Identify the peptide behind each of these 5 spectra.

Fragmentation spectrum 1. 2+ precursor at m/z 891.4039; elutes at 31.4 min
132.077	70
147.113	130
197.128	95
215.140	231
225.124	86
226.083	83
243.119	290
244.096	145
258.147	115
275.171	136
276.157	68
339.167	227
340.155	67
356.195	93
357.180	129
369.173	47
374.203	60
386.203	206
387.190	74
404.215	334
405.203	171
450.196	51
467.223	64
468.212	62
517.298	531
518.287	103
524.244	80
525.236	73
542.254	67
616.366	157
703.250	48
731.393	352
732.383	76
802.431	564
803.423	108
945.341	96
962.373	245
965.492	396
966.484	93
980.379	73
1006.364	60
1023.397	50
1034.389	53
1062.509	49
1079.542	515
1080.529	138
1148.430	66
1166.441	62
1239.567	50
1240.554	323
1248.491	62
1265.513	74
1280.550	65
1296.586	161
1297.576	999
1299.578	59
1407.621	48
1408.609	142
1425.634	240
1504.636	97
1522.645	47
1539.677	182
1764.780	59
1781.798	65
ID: EINQGC(+57.02)N(+0.98)YADVIEQK
Confidence in the match: 98%
Intensity explained: 73%
Precursor neutral mass: 1780.793 Da
Peak identities: y1 at 147.113, y2 at 275.171, y3 at 404.215, y4 at 517.298, y5 at 616.366, y6 at 731.393, y7 at 802.431, y8 at 965.492, y9 at 1080.529, y10 at 1240.554, y11 at 1297.576, y12 at 1425.634, y13 at 1539.677, b3 at 357.180, b5 at 542.254, b8 at 980.379, b10 at 1166.441, b11 at 1265.513, y2-NH3 at 258.147, y3-H2O at 386.203, y3-NH3 at 387.190, y9-H2O at 1062.509, y11-NH3 at 1280.550, y12-H2O at 1407.621, y12-NH3 at 1408.609, y13-NH3 at 1522.645, b2-H2O at 225.124, b3-H2O at 339.167, b3-NH3 at 340.155, b4-H2O at 467.223, b4-NH3 at 468.212, b5-H2O at 524.244, b5-NH3 at 525.236, b8-H2O at 962.373, b9-NH3 at 1034.389, b10-H2O at 1148.430, b11-NH3 at 1248.491, a2 at 215.140, parent at 1781.798, internal INQ at 356.195

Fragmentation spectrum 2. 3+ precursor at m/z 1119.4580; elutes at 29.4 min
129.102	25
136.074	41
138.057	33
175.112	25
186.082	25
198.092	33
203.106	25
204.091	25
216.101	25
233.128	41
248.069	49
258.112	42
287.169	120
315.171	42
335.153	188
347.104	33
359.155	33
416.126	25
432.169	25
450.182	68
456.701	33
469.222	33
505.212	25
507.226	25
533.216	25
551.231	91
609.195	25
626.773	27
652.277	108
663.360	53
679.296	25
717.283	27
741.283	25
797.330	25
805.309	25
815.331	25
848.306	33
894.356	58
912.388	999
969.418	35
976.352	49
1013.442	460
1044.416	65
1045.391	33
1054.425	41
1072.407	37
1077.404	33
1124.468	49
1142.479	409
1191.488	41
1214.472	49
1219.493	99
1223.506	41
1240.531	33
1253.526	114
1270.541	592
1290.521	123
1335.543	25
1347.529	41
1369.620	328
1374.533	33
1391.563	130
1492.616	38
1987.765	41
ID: ASGVGNSC(+57.02)DSHFATYSC(+57.02)GEVQETPYTTDC(+57.02)R
Confidence in the match: 99%
Intensity explained: 82%
Precursor neutral mass: 3355.352 Da
Termini: one end was not made by the enzyme
Peak identities: y2 at 335.153, y3 at 450.182, y4 at 551.231, y5 at 652.277, y6 at 815.331, y7 at 912.388, y7 2+ at 456.701, y8 at 1013.442, y8 2+ at 507.226, y9 at 1142.479, y10 at 1270.541, y11 at 1369.620, b3 at 216.101, b4 at 315.171, b9 at 848.306, b11 at 1072.407, b12 at 1219.493, b13 at 1290.521, b14 at 1391.563, b19 at 1987.765, y3-H2O at 432.169, y4-H2O at 533.216, y6-H2O at 797.330, y9-H2O at 1124.468, y10-NH3 at 1253.526, y10-H2O 2+ at 626.773, b3-H2O at 198.092, b11-H2O at 1054.425, b14-NH3 at 1374.533, b23-NH3 2+ at 1214.472, a11 at 1044.416, a12 at 1191.488, internal TT at 203.106, internal QE at 258.112, internal C(+57.02)GE at 347.104, immonium Y at 136.074

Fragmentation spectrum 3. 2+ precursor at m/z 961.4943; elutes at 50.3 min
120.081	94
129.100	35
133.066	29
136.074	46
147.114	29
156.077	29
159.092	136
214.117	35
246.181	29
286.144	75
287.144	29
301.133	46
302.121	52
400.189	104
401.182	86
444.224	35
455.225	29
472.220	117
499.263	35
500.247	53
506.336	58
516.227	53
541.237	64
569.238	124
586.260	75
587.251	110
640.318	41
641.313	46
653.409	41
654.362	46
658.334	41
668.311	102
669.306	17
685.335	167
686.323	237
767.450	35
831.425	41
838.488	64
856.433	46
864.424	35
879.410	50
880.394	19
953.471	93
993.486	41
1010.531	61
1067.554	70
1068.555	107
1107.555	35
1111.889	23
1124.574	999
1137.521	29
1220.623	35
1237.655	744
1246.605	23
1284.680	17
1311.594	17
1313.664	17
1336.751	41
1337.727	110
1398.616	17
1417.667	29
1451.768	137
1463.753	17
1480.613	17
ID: ADVWNVIGGGDANFFLVK
Confidence in the match: 99%
Intensity explained: 64%
Precursor neutral mass: 1920.974 Da
Termini: one end was not made by the enzyme
Peak identities: y1 at 147.114, y2 at 246.181, y4 at 506.336, y5 at 653.409, y6 at 767.450, y7 at 838.488, y9 at 1010.531, y10 at 1067.554, y11 at 1124.574, y12 at 1237.655, y13 at 1336.751, b3 at 286.144, b4 at 472.220, b5 at 586.260, b6 at 685.335, y9-NH3 at 993.486, y11-NH3 at 1107.555, y12-NH3 at 1220.623, b5-NH3 at 569.238, b6-NH3 at 668.311, b12-H2O at 1137.521, b14-H2O at 1398.616, a4 at 444.224, internal WN at 301.133, internal DVW at 401.182, immonium F at 120.081, immonium W at 159.092

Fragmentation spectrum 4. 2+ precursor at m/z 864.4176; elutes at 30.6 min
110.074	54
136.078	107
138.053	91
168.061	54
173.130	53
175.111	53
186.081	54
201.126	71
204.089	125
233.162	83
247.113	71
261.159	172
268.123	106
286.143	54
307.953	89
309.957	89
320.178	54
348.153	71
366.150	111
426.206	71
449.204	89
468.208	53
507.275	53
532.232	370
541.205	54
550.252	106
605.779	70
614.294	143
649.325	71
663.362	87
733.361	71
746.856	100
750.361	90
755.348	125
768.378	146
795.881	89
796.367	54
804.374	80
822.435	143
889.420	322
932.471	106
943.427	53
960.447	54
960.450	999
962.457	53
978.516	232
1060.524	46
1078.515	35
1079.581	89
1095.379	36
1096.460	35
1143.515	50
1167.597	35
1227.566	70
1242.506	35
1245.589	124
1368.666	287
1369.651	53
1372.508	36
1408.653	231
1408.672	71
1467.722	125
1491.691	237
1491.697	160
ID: RPGDTSFQAPSTYTVT
Confidence in the match: 90%
Intensity explained: 44%
Precursor neutral mass: 1726.821 Da
Termini: one end was not made by the enzyme
Peak identities: y3 at 320.178, y7 at 768.378, b4 at 426.206, b6 at 614.294, b8 at 889.420, b9 at 960.450, b12 at 1245.589, b13 at 1408.653, b14 2+ at 755.348, y2-H2O at 201.126, y7-H2O at 750.361, b9-NH3 at 943.427, b12-H2O at 1227.566, b14-H2O at 1491.691, b15-H2O 2+ at 795.881, b15-NH3 2+ at 796.367, internal PSTY at 449.204, internal PSTYT at 550.252, immonium Y at 136.078

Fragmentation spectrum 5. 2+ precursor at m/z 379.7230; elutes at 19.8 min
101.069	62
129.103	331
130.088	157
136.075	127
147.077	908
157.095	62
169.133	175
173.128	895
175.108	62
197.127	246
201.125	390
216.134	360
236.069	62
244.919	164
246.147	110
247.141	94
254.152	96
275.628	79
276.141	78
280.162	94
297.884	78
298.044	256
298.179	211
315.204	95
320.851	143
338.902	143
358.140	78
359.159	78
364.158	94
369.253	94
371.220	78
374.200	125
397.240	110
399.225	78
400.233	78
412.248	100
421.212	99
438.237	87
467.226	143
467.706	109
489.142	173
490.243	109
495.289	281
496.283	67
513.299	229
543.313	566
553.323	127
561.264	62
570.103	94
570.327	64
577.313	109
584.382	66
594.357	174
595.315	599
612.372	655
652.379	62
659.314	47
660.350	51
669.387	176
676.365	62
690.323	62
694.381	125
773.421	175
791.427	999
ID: SKPVTVGA
Confidence in the match: 95%
Intensity explained: 33%
Precursor neutral mass: 757.431 Da
Termini: one end was not made by the enzyme
Peak identities: y2 at 147.077, y3 at 246.147, y6 at 543.313, b2 at 216.134, b4 at 412.248, b5 at 513.299, b6 at 612.372, b7 at 669.387, b5-H2O at 495.289, b5-NH3 at 496.283, b6-H2O at 594.357, b6-NH3 2+ at 298.179, b7-NH3 at 652.379

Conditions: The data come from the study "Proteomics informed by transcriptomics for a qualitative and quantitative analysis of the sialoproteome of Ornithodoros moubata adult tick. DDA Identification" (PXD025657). The sample was prepared from Ornithodoros moubata. The enzyme used for digestion was trypsin. What were the spectra measured on? TripleTOF 6600.